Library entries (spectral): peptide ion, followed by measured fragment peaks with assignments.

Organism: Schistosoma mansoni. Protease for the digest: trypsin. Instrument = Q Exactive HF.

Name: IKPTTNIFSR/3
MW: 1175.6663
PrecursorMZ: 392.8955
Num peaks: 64
84.081 22 imm(K-NH3)
86.097 100 imm(L/I)
87.056 5 imm(N)
110.071 3
115.087 3
116.071 2
120.081 26 imm(F)
129.102 43
130.086 5
136.075 5
147.112 3
150.026 6
169.133 2
171.113 6 int(PT-CO)
175.119 21 y1
181.096 3 int(PT-H2O)
183.112 2
185.164 13
197.128 2
198.449 2
198.460 2
199.108 6 int(PT)
200.139 3
201.123 13
213.159 2
226.154 2 int(KP)
242.186 2 b2
245.124 6 y2-NH3
262.151 27 y2
282.144 4
293.827 2
297.039 10
315.176 7
324.170 2
355.196 2
374.182 2
374.238 2
391.208 5 y3-H2O
409.218 70 y3
414.196 10 int(PTTN)
456.244 3
482.261 2
522.302 20 y4
527.283 3 int(PTTNI)
532.286 2
542.293 2
570.290 2
570.357 2
571.364 9
610.354 2
636.343 11 y5
638.349 2 b6-NH3
646.334 7
654.743 2
655.376 6 b6
720.370 2 y6-NH3
733.248 2
733.363 2
734.366 4
737.391 11 y6
821.418 3 y7-NH3
838.440 9 y7
918.469 2 y8-NH3
935.492 6 y8
Posterior probability: 98%

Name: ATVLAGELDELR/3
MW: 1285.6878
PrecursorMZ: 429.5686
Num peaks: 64
100.076 8
102.055 15 imm(E)
116.071 3
129.066 4 int(AG)
129.102 8
130.049 4
130.086 3
136.075 7
145.097 8 a2
147.113 3
155.081 4 b2-H2O
157.133 6 int(LA-CO)
158.092 7 y1-NH3
159.076 3 int(GE-CO)
167.055 5
167.081 7
173.092 10 b2
173.128 6 int(TV-CO)
175.119 31 y1
183.112 4 int(TV-H2O)
185.128 6 int(LA)
185.165 9 int(VL-CO)
187.071 7 int(GE)
195.076 7
197.128 7
199.180 4
201.123 7 int(TV)
213.159 6 int(VL)
217.082 4 int(DE-CO)
229.118 4 int(LD)
245.076 7 int(DE)
254.149 29 b3-H2O
258.108 6 int(AGE)
259.074 7
271.175 8 y2-NH3
272.160 8 b3
288.202 59 y2
296.197 3 int(TVL-H2O)
311.217 3
314.207 3 int(TVL)
325.187 5
328.096 4
346.104 7
359.028 29
367.234 4 b4-H2O
382.209 5
385.244 6 b4
399.235 8 y3-H2O
400.218 3 y3-NH3
401.286 22
413.185 5
417.245 46 y3
438.271 4 b5-H2O
495.293 5 b6-H2O
514.262 4 y4-H2O
514.370 7
532.271 100 y4
601.402 26
624.336 4 b7-H2O
645.355 39 y5
756.387 5 y6-H2O
831.420 20 y7
902.455 29 y8
1015.541 7 y9
Posterior probability: 99%

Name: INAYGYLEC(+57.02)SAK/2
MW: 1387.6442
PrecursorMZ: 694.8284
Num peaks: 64
120.081 6
129.102 11 y1-H2O
130.086 8 y1-NH3
136.076 34 imm(Y)
141.065 3
141.102 8
143.118 3
147.112 14 y1
158.092 11 int(NA-CO)
175.119 9
183.112 13
186.087 7 int(NA)
193.096 3 int(YG-CO)
199.407 8
200.138 8 a2
207.112 6
211.107 13 b2-NH3
218.149 5 y2
221.092 3 int(YG)
228.134 72 b2
243.134 5 int(LE)
249.160 3
254.149 11
272.171 6
282.144 3 b3-NH3
292.128 2 int(AYG)
299.170 37 b3
301.096 2 int(C(+57.02)SA-H2O)
304.129 4
305.181 10 y3
319.106 2 int(C(+57.02)SA)
334.175 4 int(GYL)
349.150 3 int(NAY)
356.107 2
359.102 3
384.157 3 int(YGY)
401.215 3
403.161 2 int(LEC(+57.02))
407.155 2
416.261 15
417.213 16
465.211 33 y4
500.216 3
514.299 2
532.248 4
532.638 2
576.245 8 y5-H2O
594.253 24 y5
645.331 4
707.338 43 y6
721.430 11
726.721 3
774.372 5
870.401 16 y7
871.433 13
921.441 5
927.421 100 y8
954.480 3
1090.484 61 y9
1144.415 3
1161.521 42 y10
1221.794 3
1275.561 17 y11
1388.174 4
Posterior probability: 99%

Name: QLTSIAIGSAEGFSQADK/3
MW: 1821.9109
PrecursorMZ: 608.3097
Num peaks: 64
129.101 25 y1-H2O
130.086 6 y1-NH3
136.075 84
143.132 5
147.076 6
147.113 23 y1
157.133 6
159.091 8
169.133 6
173.128 21
175.119 13
183.113 9
185.128 9
197.128 12
198.086 6 int(GSA-H2O)
200.183 6
201.123 15
214.154 72 a2
216.097 8 int(GSA)
240.133 8
241.700 7
242.150 19 b2
255.924 5
260.197 8
262.139 21 y2
283.144 22
284.161 6
312.155 6
322.188 8
326.827 6
333.176 8 y3
395.193 8
395.943 33
395.975 17
399.787 9
412.217 9 b4-H2O
417.125 7
448.220 8
450.425 7
452.645 6
469.671 7
484.281 8
525.306 8 b5-H2O
548.268 16 y5
555.275 11
569.306 7
596.342 18 b6-H2O
614.351 9 b6
634.284 13
686.331 9
739.296 10
752.355 83 y7
772.364 16
881.398 30 y8
905.436 14
973.516 19
1012.607 10
1075.603 11
1086.608 14
1096.485 14 y11
1192.521 12
1319.325 12
1583.574 22
1583.895 100
Posterior probability: 99%

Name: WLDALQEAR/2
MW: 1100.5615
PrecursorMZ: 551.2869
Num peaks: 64
80.445 2
80.448 4
84.045 4 imm(E-H2O)
84.081 8
86.097 100 imm(L/I)
110.071 2
120.081 7
130.065 4
130.086 1
136.075 3
147.112 4
159.091 9 imm(W)
170.060 4
173.128 8
175.118 6 y1
186.123 2
187.086 2
187.143 4
199.180 62
200.143 2
201.123 4
204.134 11
209.092 1
215.138 3
227.175 53
246.155 2 y2
255.148 7
257.197 9
272.175 9 a2
283.236 1
295.239 1
300.154 2 int(LDA)
303.202 4
316.150 2
329.108 2
340.259 7
390.234 6
396.829 7
398.169 1
400.182 1
418.192 1
428.177 2
477.265 21
503.256 2 y4
546.287 2
549.282 1
592.292 13
611.260 3
616.342 2 y5
631.303 3
649.314 56
687.376 14 y6
736.763 1
740.305 2
761.986 1
762.396 45
802.402 31 y7
875.480 24
887.373 8
915.488 8 y8
988.416 5
1011.622 2
1035.554 2
1101.802 2
Posterior probability: 99%